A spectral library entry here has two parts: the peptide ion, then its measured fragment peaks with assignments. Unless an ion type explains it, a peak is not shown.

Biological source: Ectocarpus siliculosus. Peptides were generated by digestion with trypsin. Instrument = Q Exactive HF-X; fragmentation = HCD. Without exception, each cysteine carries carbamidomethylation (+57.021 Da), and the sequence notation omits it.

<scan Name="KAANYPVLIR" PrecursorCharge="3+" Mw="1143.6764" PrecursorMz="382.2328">
<masses>84.0816 86.0973 87.0560 112.0874 136.0761 158.0931 169.1340 175.1195 182.1293 185.1652 186.0881 197.1290 199.1810 213.1604 227.1763 257.1248 271.1766 288.2038 299.2086 310.2128 323.1716 349.1510 368.1935 384.2624 385.2201 401.2881 420.1891 500.3569 520.2892 530.2739 531.2576 548.2842 580.3860 597.4097</masses>
<heights>184 249 23 21 999 55 159 343 21 25 23 109 96 36 42 31 110 146 173 45 70 36 340 40 152 691 22 414 72 25 237 400 33 431</heights>
<ion>"imm(K-NH3)" "imm(L/I)" "imm(N)" "imm(R-NH3)" "imm(Y)" "y1-NH3" "int PV-CO" "y1" "b2-H2O" "int VL-CO" "int AN" "int PV" "int LI-CO" "int VL" "int LI" "int AAN" "b3" "y2" "y5(2+)" "int PVL" "b6(2+)" "int ANY" "b4-NH3" "y3-NH3" "b4" "y3" "int AANY" "y4" "a5" "b5-H2O" "b5-NH3" "b5" "y5-NH3" "y5"</ion>
</scan>
How sure: firm, 99%

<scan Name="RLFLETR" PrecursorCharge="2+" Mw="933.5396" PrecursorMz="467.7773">
<masses>74.0609 84.0451 86.0972 102.0557 112.0874 120.0813 157.1091 158.0925 175.1194 259.1405 276.1673 459.2657 530.3456 631.3950 642.3593 659.3885 665.3633 778.4494</masses>
<heights>127 64 999 70 89 166 67 81 300 59 533 296 32 68 46 217 61 55</heights>
<ion>"imm(T)" "imm(E-H2O)" "imm(L/I)" "imm(E)" "imm(R-NH3)" "imm(F)" "y1-H2O" "y1-NH3" "y1" "y2-NH3" "y2" "precursor-NH3(2+)" "b4" "a5" "b5-NH3" "b5" "y5" "y6"</ion>
</scan>
How sure: firm, 99%

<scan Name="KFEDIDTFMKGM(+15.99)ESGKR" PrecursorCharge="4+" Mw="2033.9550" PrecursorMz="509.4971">
<masses>175.1193 422.7360 447.2694 454.7354 520.2473 593.7894 628.3016 633.3226 635.2971 644.3113 701.8281 716.3649 748.3489 780.3669</masses>
<heights>727 185 214 492 999 296 192 348 190 272 265 412 323 448</heights>
<ion>"y1" "y8-CH4SO(2+)" "y4" "y8(2+)" "b4" "y10(2+)" "b10(2+)" "b5" "y11-H2O(2+)" "y11(2+)" "y12(2+)" "y7-CH4SO" "b6" "y7"</ion>
</scan>
How sure: firm, 99%

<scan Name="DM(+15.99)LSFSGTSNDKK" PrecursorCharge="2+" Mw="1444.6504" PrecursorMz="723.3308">
<masses>120.0812 129.1026 130.0867 147.1129 199.0730 263.0699 275.2091 376.1552 463.1861 690.3147 691.3387 714.3300 749.3749 836.4117 983.4760 1070.5145 1183.5900</masses>
<heights>357 999 212 477 76 632 111 127 69 77 120 106 97 206 259 326 184</heights>
<ion>"imm(F)" "y1-H2O" "y1-NH3" "y1" "b2-CH4SO" "b2" "y2" "b3" "b4" "b7-CH4SO" "precursor-CH4SO(2+)" "precursor-H2O(2+)" "y7" "y8" "y9" "y10" "y11"</ion>
</scan>
How sure: firm, 99%